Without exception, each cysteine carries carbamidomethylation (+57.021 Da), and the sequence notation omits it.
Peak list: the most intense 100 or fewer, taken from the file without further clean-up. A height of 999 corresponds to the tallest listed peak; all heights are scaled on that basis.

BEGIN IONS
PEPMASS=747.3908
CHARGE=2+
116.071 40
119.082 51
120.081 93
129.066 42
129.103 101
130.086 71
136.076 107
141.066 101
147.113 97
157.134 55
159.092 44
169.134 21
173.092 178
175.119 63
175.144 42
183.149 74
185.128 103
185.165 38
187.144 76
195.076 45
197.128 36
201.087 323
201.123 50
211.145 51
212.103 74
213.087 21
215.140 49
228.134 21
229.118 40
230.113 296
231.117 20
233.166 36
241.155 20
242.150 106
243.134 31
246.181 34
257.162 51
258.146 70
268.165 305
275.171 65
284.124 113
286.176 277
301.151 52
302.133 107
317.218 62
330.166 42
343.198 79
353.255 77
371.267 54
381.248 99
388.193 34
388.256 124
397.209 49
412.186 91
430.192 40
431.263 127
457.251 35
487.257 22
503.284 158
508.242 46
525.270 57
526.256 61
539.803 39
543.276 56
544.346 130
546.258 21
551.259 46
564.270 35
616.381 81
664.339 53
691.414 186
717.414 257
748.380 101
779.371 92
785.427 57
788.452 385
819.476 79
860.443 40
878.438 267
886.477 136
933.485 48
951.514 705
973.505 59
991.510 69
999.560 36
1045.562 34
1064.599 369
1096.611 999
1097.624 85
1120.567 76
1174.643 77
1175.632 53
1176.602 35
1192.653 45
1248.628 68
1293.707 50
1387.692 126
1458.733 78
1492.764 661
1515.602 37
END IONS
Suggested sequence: GE(me)TQLYATIDLQK, 0.90
Modified residues: methylation on E2
Calculated mass: 1492.7773 Da
Mass error: -6.9 ppm
Explained intensity: 43%
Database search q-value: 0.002
Residues the ladder does not order: G1-E2, T8-I9
Fragment assignments: 129.10 (y_1-H2O) | 130.09 (y_1-NH3) | 136.08 (imm(Y)) | 147.11 (y_1) | 173.09 (a_2) | 201.09 (b_2) | 257.16 (y_2-H2O) | 258.15 (y_2-NH3) | 268.17 (internal-ATI-H2O) | 275.17 (y_2) | 284.12 (b_3-H2O) | 286.18 (internal-ATI) | 302.13 (b_3) | 330.17 (internal-TID) | 343.20 (internal-TQL) | 388.26 (y_3) | 412.19 (b_4-H2O) | 430.19 (b_4) | 503.28 (y_4) | 525.27 (b_5-H2O) | 526.26 (b_5-NH3) | 543.28 (b_5) | 717.41 (y_6) | 788.45 (y_7) | 951.51 (y_8) | 973.51 (b_9-H2O) | 991.51 (b_9) | 1064.60 (y_9) | 1174.64 (y_10-H2O) | 1192.65 (y_10) | 1293.71 (y_11)

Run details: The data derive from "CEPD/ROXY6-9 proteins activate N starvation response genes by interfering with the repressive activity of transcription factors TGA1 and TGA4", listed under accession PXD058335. Sampled organism(s): Arabidopsis thaliana. The sample: strain: Col-0; material: root; treatment: biotin 150 µM, 1 h; extract: streptavidin pull-down of biotinylated proteins. The protease here was trypsin. Acquisition was done on Q Exactive HF. Peaks come from MaxQuant's processed lists, in which most multiply charged fragments are given as 1+.